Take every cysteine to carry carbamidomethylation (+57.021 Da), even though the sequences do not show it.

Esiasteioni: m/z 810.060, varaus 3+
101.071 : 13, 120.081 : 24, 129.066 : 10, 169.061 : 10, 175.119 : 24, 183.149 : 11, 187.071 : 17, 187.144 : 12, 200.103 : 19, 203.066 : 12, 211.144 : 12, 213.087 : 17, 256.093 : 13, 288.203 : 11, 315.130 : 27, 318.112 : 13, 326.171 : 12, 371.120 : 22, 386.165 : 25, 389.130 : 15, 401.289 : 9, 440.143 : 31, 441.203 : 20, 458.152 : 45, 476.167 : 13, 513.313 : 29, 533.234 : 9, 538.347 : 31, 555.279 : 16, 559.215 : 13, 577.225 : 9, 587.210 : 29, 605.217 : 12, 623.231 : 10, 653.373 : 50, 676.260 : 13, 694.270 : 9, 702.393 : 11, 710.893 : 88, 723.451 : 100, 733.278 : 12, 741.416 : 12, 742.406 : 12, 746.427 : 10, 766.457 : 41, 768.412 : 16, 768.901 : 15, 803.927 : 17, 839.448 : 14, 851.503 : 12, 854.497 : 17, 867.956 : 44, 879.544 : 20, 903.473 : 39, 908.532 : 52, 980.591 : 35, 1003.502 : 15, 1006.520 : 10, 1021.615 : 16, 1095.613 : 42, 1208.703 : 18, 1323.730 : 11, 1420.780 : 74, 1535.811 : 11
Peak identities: {"710.893": "y12²⁺", "1420.780": "y12", "653.373": "y5", "458.152": "b5-H2O", "867.956": "y16²⁺", "1095.613": "y9", "766.457": "y6", "903.473": "y17²⁺", "980.591": "y8", "538.347": "y4", "315.130": "int(GAAD)", "175.119": "y1", "120.081": "imm F", "371.120": "b4-H2O", "879.544": "y7", "200.103": "int(AGA)", "1208.703": "y10", "187.071": "b2", "803.927": "y14²⁺", "213.087": "int(DP)", "768.412": "y13²⁺", "389.130": "b4", "839.448": "y15²⁺", "676.260": "b7-H2O", "256.093": "b3-H2O", "101.071": "int(AG-CO)", "476.167": "b5", "326.171": "int(PDL)", "733.278": "b8-H2O", "605.217": "b6-H2O", "203.066": "int(SD)", "1535.811": "y13", "288.203": "y2", "1323.730": "y11", "169.061": "b2-H2O", "129.066": "int(AG)", "623.231": "b6", "401.289": "y3", "694.270": "b7"}
Proposed peptide: EGSDSFAGAADPDLDTLIDHLLR [99%]
Modified residues: none | Calculated mass: 2427.1554 Da | Share of listed intensity explained: 64% | Observed mass: 2427.158 Da

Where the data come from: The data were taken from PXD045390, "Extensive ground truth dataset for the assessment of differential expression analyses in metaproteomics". Protease: trypsin. Run on Orbitrap Exploris 480, fragmented with HCD.